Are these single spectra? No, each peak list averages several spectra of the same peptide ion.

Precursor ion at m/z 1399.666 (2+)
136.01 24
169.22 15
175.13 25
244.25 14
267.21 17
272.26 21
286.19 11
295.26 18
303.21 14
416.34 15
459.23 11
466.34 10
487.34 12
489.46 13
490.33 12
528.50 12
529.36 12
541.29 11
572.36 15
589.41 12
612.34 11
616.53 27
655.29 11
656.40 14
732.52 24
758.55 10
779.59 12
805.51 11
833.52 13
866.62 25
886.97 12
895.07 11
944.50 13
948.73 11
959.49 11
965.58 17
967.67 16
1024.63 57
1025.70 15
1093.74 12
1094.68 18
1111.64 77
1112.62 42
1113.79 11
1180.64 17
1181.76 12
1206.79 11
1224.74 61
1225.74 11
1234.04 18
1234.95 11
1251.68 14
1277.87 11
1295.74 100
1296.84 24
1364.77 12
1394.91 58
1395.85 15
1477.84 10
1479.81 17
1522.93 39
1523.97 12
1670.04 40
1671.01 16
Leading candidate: FFYNC(cam)PDNAFQVALSGTSYSLLQR [near certain]
Mods: carbamidomethylation on C5; Calculated mass: 2797.3170 Da; Matched intensity: 66%
Peak labels:
175.13: y1
267.21: a2
286.19: y2-NH3
295.26: b2
303.21: y2
416.34: y3
529.36: y4
572.36: b4
616.53: y5
732.52: b5
779.59: y6
866.62: y7
944.50: b7
967.67: y8
1024.63: y9
1025.70: y9 iso1
1093.74: y10-H2O
1094.68: y10-NH3
1111.64: y10
1112.62: y10 iso1
1206.79: y11-H2O
1224.74: y11
1225.74: y11 iso1
1295.74: y12
1296.84: y12 iso1
1394.91: y13
1395.85: y13 iso1
1522.93: y14
1523.97: y14 iso1
1670.04: y15
1671.01: y15 iso1

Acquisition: Source organism: Zea mays. Fragmentation was done with HCD. Fragment m/z values are accurate only to about 0.5.